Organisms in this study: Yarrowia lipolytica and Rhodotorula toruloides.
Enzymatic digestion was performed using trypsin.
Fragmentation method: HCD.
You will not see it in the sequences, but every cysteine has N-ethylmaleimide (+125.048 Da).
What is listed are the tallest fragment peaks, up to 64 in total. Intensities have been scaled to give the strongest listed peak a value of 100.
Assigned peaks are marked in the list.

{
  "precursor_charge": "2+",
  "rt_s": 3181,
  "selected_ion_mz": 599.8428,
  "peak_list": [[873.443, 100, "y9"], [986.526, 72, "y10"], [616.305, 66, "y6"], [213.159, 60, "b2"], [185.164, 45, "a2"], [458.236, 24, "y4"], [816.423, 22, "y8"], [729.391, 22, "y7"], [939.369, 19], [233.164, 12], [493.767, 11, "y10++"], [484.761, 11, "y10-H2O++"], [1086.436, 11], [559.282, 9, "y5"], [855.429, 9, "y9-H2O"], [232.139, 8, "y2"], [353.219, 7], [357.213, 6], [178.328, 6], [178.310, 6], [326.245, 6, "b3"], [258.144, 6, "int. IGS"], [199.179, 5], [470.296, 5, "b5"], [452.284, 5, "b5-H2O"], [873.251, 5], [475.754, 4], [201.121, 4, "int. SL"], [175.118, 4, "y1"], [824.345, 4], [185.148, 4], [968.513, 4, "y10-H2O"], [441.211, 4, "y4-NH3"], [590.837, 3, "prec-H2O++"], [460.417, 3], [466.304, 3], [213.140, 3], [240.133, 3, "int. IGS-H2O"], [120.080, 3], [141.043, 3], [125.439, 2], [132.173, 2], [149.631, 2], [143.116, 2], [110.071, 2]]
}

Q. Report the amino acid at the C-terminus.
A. It is arginine (R).

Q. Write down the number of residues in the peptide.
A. 12 amino acid residues.

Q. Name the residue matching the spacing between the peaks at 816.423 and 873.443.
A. A residue mass of 57.021, that of glycine (G), matches the observed gap of 57.020.

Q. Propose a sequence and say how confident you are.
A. VLIGSLGTPEGR (99%)

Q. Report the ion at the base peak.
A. The annotation at m/z 873.443 is y9, which stands for the last 9 residues (GSLGTPEGR), charge 1+.

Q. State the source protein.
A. UDP-glucose 6-dehydrogenase (FGENESH: predicted gene_18.7, A0A061BIQ6, Rhodotorula toruloides), residues 184 to 195 (not unique: other genes encoding it, 1).